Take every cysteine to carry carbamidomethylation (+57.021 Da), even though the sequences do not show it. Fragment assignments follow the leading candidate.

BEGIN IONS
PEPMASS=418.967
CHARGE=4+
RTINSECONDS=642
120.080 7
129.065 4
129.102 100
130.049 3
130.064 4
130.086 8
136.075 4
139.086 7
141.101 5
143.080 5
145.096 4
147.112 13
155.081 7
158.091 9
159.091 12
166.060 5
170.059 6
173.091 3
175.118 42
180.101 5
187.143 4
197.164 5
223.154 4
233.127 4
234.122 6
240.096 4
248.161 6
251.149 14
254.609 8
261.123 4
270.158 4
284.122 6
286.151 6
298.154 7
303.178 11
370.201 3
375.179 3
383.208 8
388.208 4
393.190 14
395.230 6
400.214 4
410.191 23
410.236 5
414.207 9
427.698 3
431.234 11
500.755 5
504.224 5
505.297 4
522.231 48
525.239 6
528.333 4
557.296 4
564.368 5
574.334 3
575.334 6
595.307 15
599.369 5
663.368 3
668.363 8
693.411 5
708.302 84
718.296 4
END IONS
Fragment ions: y1 (175.118), y2 (303.178), y3 (431.234), b2 (251.149), b3 (388.208), b7++ (400.214), b11++ (557.296), y1-NH3 (158.091), y2-NH3 (286.151), y3-NH3 (414.207), b3-H2O (370.201), a2 (223.154), int PGE (284.122)
Rank 1: LHHKPGELSGGEQQR 0.99
Mods: none | Matched intensity: 20% | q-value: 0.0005 | Source protein: Lipoprotein-releasing system, ATP-binding protein LolD (lolD, A0A0K2GCM8) | Position in protein: 135-149 | Species: Nitrospira moscoviensis | Observed mass: 1671.839 Da

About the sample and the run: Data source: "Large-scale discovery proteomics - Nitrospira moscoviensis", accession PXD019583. The sample was sourced from Nitrospira moscoviensis. Digest: trypsin. What were the spectra measured on? Q Exactive.